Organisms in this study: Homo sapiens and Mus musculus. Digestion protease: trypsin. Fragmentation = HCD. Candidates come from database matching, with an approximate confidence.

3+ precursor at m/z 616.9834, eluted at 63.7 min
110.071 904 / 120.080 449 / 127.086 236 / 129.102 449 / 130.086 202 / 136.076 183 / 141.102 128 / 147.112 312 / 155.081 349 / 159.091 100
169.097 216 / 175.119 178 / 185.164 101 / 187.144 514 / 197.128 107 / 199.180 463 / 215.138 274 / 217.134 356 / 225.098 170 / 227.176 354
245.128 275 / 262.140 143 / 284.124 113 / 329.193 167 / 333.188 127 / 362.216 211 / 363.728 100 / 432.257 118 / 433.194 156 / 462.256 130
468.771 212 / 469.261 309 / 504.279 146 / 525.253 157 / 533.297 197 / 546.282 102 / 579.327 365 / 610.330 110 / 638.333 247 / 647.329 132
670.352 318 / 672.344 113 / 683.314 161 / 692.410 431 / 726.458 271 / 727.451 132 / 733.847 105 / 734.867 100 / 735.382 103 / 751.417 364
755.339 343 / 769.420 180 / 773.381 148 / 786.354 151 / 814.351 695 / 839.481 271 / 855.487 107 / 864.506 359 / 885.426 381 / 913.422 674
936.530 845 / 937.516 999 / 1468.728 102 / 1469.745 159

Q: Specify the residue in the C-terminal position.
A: R (arginine).

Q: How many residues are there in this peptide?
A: The peptide is 16 residues long.

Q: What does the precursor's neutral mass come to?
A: Computed: 1847.928 Da. Method: (m/z − 1.00728) × 3.

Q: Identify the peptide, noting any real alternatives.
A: NPREEGMVPFIFVGTR (99%)

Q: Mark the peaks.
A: 175.12 -> y1 | 333.19 -> y3 | 432.26 -> y4 | 579.33 -> y5 | 692.41 -> y6 | 839.48 -> y7 | 936.53 -> y8 | 468.77 -> y8^2+ | 683.31 -> b6 | 814.35 -> b7 | 913.42 -> b8 | 786.35 -> a7 | 885.43 -> a8 | 120.08 -> F immonium

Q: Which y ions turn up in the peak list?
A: y1, y3, y4, y5, y6, y7 and y8.

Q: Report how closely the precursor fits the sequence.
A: Theoretical m/z = 616.9857, thus error = -3.7 ppm.

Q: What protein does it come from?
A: RNA-binding protein FXR2 (FXR2, P51116, Homo sapiens), residues 336 to 351 (other genes whose proteins hold it: 1).

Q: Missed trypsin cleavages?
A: Missed sites: 1, after R3.